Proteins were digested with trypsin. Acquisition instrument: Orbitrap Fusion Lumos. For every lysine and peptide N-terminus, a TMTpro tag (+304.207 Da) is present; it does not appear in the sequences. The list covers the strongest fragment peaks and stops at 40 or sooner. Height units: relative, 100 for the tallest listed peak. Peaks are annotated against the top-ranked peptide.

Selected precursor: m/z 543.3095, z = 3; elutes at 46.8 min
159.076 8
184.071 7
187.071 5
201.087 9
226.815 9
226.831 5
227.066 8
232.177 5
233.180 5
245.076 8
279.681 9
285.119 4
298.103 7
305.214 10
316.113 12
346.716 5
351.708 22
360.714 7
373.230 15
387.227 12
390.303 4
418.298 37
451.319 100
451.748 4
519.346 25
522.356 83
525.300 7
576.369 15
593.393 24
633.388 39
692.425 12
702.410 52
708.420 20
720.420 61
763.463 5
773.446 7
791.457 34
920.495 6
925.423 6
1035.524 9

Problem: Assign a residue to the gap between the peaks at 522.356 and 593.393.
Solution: Gap 71.037: alanine (A), residue mass 71.037.

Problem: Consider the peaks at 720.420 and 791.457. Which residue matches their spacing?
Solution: The peaks are 71.037 apart, matching alanine (A) with residue mass 71.037.

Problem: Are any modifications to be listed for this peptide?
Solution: Modifications to report: none.

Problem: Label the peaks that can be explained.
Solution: y1 451.319 | y2 522.356 | y3 593.393 | y4 708.420 | b1 418.298 | b2 519.346 | b3 576.369 | b4 633.388 | b5 720.420 | b6 791.457 | b7 920.495 | b8 1035.524 | b5-H2O 702.410 | b6-H2O 773.446 | a1 390.303 | a5 692.425 | a6 763.463 | internal TG 159.076 | internal DA 187.071 | internal AE 201.087 | internal ED-H2O 227.066 | internal ED 245.076 | internal AED-H2O 298.103 | internal AED 316.113 | intact tag 305.214

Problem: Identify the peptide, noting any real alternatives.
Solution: LTGGSAEDAAK
Conf.: 0.99

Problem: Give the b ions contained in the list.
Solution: b1, b2, b3, b4, b5, b6, b7 and b8.

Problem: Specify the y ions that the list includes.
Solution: y1, y2, y3 and y4.

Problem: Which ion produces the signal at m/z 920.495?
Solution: The peak at m/z 920.495 comes from b7, that is, the first 7 residues (LTGGSAE), charge 1+.

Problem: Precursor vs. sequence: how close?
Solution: The computed m/z is 543.3097; the error is therefore -0.4 ppm.